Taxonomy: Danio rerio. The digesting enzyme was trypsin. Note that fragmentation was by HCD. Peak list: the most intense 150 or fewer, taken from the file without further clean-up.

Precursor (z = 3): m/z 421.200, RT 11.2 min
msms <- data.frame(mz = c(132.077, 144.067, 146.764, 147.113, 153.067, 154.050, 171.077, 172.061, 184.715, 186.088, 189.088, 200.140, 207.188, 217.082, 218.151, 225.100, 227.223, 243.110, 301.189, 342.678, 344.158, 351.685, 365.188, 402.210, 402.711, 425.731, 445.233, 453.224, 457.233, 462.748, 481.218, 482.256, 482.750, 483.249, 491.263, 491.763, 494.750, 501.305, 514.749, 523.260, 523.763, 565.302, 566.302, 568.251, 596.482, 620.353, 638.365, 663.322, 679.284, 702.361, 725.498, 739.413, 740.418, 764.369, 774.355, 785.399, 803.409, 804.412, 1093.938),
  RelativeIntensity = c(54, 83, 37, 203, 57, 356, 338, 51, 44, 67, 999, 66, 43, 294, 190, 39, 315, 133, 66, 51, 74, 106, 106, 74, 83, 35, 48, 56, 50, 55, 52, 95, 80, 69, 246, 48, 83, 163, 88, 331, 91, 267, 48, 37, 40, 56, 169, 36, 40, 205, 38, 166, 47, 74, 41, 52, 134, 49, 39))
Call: SEGGQTHSIM[+15.9949]AK
P(correct): 0.99
Also possible: none found
Formula: C50H84N16O20S
Monoisotopic mass: 1260.5769 Da
Cleavages seen: 8 of 11
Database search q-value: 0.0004
Neutral mass: 1260.578 Da
Identified fragments:
ion	m/z
y1	147.113
internal GQ	186.088
a2	189.088
y2-H2O	200.140
b2	217.082
y2	218.151
internal HS	225.100
internal GGQ	243.110
y3-CH4SO	301.189
y6-H2O++	342.678
internal GGQT	344.158
y6++	351.685
y3	365.188
y7++	402.210
y8-H2O++	457.233
y9-CH4SO++	462.748
y10-CH4SO++	491.263
y10-CH4SO++ iso1	491.763
y9++	494.750
y5-CH4SO	501.305
y10-NH3++	514.749
y10++	523.260
y10++ iso1	523.763
y5	565.302
y5 iso1	566.302
y6-CH4SO	638.365
b7-H2O	679.284
y6	702.361
y7-CH4SO	739.413
y7-CH4SO iso1	740.418
y7-H2O	785.399
y7	803.409
y7 iso1	804.412